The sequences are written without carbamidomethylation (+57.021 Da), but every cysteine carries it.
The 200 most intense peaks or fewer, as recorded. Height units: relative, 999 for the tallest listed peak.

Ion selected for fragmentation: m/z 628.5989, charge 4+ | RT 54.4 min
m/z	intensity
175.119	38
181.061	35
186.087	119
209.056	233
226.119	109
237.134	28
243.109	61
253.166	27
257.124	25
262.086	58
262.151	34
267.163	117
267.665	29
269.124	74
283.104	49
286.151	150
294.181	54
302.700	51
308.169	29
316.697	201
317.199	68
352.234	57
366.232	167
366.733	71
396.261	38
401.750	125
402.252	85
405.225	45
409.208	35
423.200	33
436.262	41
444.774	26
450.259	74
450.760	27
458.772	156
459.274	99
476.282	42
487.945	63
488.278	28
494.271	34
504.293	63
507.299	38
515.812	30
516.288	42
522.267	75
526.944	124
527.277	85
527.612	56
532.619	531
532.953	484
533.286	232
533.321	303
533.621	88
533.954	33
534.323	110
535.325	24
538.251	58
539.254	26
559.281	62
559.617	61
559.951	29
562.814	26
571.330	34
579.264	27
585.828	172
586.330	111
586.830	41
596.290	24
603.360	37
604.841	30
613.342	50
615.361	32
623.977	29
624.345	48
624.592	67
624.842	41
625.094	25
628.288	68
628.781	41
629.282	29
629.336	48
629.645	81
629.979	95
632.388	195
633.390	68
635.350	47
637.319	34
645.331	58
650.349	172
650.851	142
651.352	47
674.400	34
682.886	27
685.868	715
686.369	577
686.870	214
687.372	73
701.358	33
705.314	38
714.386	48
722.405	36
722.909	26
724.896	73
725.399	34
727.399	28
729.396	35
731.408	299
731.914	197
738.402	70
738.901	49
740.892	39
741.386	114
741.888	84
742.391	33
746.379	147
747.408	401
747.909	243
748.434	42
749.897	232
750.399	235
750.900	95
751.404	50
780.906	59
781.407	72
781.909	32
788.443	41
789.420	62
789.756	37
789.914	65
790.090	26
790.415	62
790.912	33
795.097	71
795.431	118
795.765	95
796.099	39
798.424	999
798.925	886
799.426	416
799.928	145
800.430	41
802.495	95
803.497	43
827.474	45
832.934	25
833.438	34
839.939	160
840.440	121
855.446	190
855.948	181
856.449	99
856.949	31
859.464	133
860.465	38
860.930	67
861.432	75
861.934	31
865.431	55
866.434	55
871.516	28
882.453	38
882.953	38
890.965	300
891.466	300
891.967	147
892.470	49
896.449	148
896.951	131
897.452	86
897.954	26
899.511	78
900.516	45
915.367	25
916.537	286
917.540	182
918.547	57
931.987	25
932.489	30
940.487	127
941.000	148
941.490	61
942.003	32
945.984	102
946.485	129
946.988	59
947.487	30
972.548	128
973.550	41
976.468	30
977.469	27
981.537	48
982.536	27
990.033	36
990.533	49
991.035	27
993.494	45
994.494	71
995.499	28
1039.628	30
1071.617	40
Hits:
  KPVAHVVANPQAEGQLQWLNRR (firm)
PTMs: none
Chemical formula: C111H179N37O30
Mass error: +1.8 ppm
Share of listed intensity explained: 64%
Protein's organism: Homo sapiens
Stretches of unproven order: P2-A4, G14-R21
Assignments:
798.424 → y13^2+
798.925 → y13^2+ isotope
685.868 → y11^2+
686.369 → y11^2+ isotope
532.619 → y13^3+
532.953 → y13^3+ isotope
799.426 → y13^2+ 2nd isotope
533.321 → b5
890.965 → y15^2+
891.466 → y15^2+ isotope
916.537 → b9
750.399 → y12^2+ isotope
749.897 → y12^2+
533.286 → y13^3+ 2nd isotope
686.870 → y11^2+ 2nd isotope
316.697 → b6^2+
632.388 → b6
855.446 → y14^2+
917.540 → b9 isotope
855.948 → y14^2+ isotope
585.828 → y9^2+
650.349 → y10^2+
366.232 → b7^2+
458.772 → b9^2+
891.967 → y15^2+ 2nd isotope
799.928 → y13^2+ 3rd isotope
650.851 → y10^2+ isotope
401.750 → b8^2+
186.087 → AN internal
795.431 → y21^3+ isotope
267.163 → b5^2+
741.386 → y12-17^2+
586.330 → y9^2+ isotope
534.323 → b5 isotope
226.119 → PQ internal
459.274 → b9^2+ isotope
856.449 → y14^2+ 2nd isotope
795.765 → y21^3+ 2nd isotope
802.495 → b8
750.900 → y12^2+ 2nd isotope
533.621 → y13^3+ 3rd isotope
402.252 → b8^2+ isotope
741.888 → y12-17^2+ isotope
899.511 → b9-17
450.259 → b9-17^2+
687.372 → y11^2+ 3rd isotope
366.733 → b7^2+ isotope
795.097 → y21^3+
633.390 → b6 isotope
317.199 → b6^2+ isotope
624.592 → precursor-17^4+ isotope
789.914 → y13-18^2+ isotope
504.293 → PVAHV internal
790.415 → y13-18^2+ 2nd isotope
789.420 → y13-18^2+
918.547 → b9 2nd isotope
751.404 → y12^2+ 3rd isotope
892.470 → y15^2+ 3rd isotope
990.533 → y17^2+ isotope
624.345 → precursor-17^4+
651.352 → y10^2+ 2nd isotope
405.225 → PVAH internal
900.516 → b9-17 isotope
803.497 → b8 isotope
516.288 → b5-17
586.830 → y9^2+ 2nd isotope
624.842 → precursor-17^4+ 2nd isotope
740.892 → y12-18^2+
796.099 → y21^3+ 3rd isotope
882.953 → y15-17^2+ isotope
175.119 → y1
396.261 → b4
882.453 → y15-17^2+
507.299 → b10^2+
603.360 → PVAHVV internal
990.033 → y17^2+
571.330 → b11^2+
742.391 → y12-17^2+ 2nd isotope
790.912 → y13-18^2+ 3rd isotope
615.361 → b6-17
856.949 → y14^2+ 3rd isotope
932.489 → y16-17^2+ isotope
267.665 → b5^2+ isotope
237.134 → HV internal
727.399 → y5-17
991.035 → y17^2+ 2nd isotope
450.760 → b9-17^2+ isotope
562.814 → b11-17^2+
625.094 → precursor-17^4+ 3rd isotope
931.987 → y16-17^2+
535.325 → b5 2nd isotope

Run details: The sample is from Homo sapiens. Conditions of this sample: strain: A549; material: cells; treatment: TNF-alpha; extract: FLAG-TNF receptor complex pull-down, in-gel digestion; method: SILAC labelling; fraction: 8. Note that fragmentation was by HCD.